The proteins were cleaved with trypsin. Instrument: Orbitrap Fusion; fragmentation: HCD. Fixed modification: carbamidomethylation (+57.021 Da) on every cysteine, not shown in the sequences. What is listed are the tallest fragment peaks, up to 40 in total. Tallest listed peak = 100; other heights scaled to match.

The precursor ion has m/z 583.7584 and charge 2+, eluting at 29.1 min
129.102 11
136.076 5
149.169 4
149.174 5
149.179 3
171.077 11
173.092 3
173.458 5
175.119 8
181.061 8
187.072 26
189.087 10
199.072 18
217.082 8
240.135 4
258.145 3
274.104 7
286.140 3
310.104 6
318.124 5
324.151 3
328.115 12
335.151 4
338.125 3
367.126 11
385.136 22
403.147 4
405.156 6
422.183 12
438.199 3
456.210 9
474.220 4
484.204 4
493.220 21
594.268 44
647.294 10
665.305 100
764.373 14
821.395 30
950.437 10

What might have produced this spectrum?
ESEGVATASCR
Confidence: 99%
Other possibilities: -

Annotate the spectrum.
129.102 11 ?
136.076 5 ?
149.169 4 ?
149.174 5 ?
149.179 3 ?
171.077 11 ?
173.092 3 internal AT
173.458 5 ?
175.119 8 y1
181.061 8 ?
187.072 26 internal EG
189.087 10 a2
199.072 18 b2-H2O
217.082 8 b2
240.135 4 ?
258.145 3 ?
274.104 7 internal SEG
286.140 3 internal EGV
310.104 6 ?
318.124 5 ?
324.151 3 y6-H2O 2+
328.115 12 b3-H2O
335.151 4 y2
338.125 3 ?
367.126 11 ?
385.136 22 b4-H2O
403.147 4 b4
405.156 6 y3-NH3
422.183 12 y3
438.199 3 ?
456.210 9 ?
474.220 4 ?
484.204 4 b5-H2O
493.220 21 y4
594.268 44 y5
647.294 10 y6-H2O
665.305 100 y6
764.373 14 y7
821.395 30 y8
950.437 10 y9